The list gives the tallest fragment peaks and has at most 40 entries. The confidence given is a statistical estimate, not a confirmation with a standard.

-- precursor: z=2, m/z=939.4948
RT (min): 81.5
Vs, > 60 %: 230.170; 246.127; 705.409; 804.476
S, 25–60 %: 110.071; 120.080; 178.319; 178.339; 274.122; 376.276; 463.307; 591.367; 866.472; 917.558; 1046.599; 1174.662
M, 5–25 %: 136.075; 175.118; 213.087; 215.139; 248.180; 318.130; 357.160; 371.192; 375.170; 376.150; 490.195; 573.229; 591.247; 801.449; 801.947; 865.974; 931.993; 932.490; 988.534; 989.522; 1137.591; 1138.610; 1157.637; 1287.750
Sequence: C(+57.02)ITDTLQELVNQSK(+229.16), confident, 99%
Molecular formula: C76[13C]4H137N20[15N]O28S
Calculated monoisotopic mass: 1876.9767 Da
Precursor error: -0.9 ppm
Share of listed intensity explained: 68%
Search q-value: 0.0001
Protein match: Nuclear pore complex protein Nup155 (NUP155, O75694)
Residues: 974-987
Neutral mass: 1876.975 Da
What each peak is:
| m/z | ion |
|---|---|
| 215.139 | internal-IT |
| 230.170 | cleaved tag |
| 246.127 | a(2) |
| 274.122 | b(2) |
| 318.130 | internal-TDT |
| 357.160 | b(3)-H2O |
| 371.192 | internal-LQE |
| 375.170 | b(3) |
| 376.276 | y(1) |
| 463.307 | y(2) |
| 490.195 | b(4) |
| 573.229 | b(5)-H2O |
| 591.247 | b(5) |
| 591.367 | y(3) |
| 705.409 | y(4) |
| 804.476 | y(5) |
| 917.558 | y(6) |
| 1046.599 | y(7) |
| 1157.637 | y(8)-NH3 |
| 1174.662 | y(8) |
| 1287.750 | y(9) |

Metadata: organism=Homo sapiens. Proteolysis: trypsin. The spectra come from Orbitrap Fusion Lumos, and fragmentation was by HCD.